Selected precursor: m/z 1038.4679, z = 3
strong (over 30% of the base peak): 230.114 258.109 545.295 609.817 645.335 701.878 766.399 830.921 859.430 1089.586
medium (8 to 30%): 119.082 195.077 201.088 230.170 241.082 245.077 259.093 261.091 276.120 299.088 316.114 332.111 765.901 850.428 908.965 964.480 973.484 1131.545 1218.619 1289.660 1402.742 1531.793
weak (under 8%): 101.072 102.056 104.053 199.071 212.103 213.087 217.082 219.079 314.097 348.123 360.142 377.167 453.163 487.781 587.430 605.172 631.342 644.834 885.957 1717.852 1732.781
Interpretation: [+229.1629]-K[+229.1629]EEEDEALEEGVEAEDESMETQE (prob. 99%)
Modified residues: a TMT 6/10/11-plex tag on the N-terminus and a TMT 6/10/11-plex tag on K1
Formula: C121[13C]8H203N27[15N]2O57S
Theoretical neutral mass: 3112.3807 Da
Error: +0.4 ppm
Matched intensity: 87%
Bonds covered: 13 of 22
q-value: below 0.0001
Source protein: Interleukin enhancer-binding factor 2 homolog (ilf2, Q6NZ06)
Location: 365-387
Order not shown by the fragments: A14-E20, Q22-E23
Labelled peaks: 276.120 (y2 +QE), 377.167 (y3 +T), 587.430 (b1 +[+229.1629]-K[+229.1629]), 487.781 (b4^2+ +EEE), 1089.586 (b5 +D), 545.295 (b5^2+), 1218.619 (b6 +E), 609.817 (b6^2+), 1289.660 (b7 +A), 645.335 (b7^2+), 1402.742 (b8 +L), 701.878 (b8^2+), 1531.793 (b9 +E), 766.399 (b9^2+), 830.921 (b10^2+ +E), 1717.852 (b11 +G), 859.430 (b11^2+), 908.965 (b12^2+ +V), 973.484 (b13^2+ +E), 258.109 (y2-18), 259.093 (y2-17), 360.142 (y3-17), 850.428 (b11-18^2+), 964.480 (b13-18^2+), 199.071 (internal ES-18), 201.088 (internal EA), 212.103 (internal TQ-18), 217.082 (internal ES), 219.079 (internal SM), 230.114 (internal TQ), 245.077 (internal ED), 261.091 (internal ME), 314.097 (internal DES-18), 316.114 (internal DEA), 332.111 (internal DES), 348.123 (internal ESM), 101.072 (immonium Q), 102.056 (immonium E), 104.053 (immonium M), 230.170 (whole tag)

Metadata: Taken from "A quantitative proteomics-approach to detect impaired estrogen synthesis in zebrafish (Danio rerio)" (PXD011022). This sample is of Danio rerio origin. The proteins had been digested by trypsin. The instrument was Q Exactive.